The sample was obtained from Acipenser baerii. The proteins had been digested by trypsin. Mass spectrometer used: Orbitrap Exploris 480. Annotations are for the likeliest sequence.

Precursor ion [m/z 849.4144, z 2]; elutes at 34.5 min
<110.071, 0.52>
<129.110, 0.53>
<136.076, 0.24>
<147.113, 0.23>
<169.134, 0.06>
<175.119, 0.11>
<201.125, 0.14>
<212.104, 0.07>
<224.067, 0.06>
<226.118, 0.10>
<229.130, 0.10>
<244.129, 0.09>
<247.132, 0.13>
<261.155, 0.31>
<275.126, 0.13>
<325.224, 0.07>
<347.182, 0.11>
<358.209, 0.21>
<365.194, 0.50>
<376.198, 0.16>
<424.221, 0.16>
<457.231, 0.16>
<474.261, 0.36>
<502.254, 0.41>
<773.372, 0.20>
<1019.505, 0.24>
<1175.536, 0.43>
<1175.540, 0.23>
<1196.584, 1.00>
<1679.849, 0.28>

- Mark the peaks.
  147.113,y1 +K
261.155,y2 +N
424.221,y3 +Y
1196.584,y9
365.194,b3 +LNH
502.254,b4 +H
1175.540,b9
244.129,y2-NH3
347.182,b3-H2O
474.261,a4
247.132,internal HH-CO
275.126,internal HH
110.071,imm. H
136.076,imm. Y

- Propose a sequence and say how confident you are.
  1. LNHHPEWFNVYNK [0.99]

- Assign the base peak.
  Ion y9 is the peak at m/z 1196.584: the last 9 residues (PEWFNVYNK), charge 1+.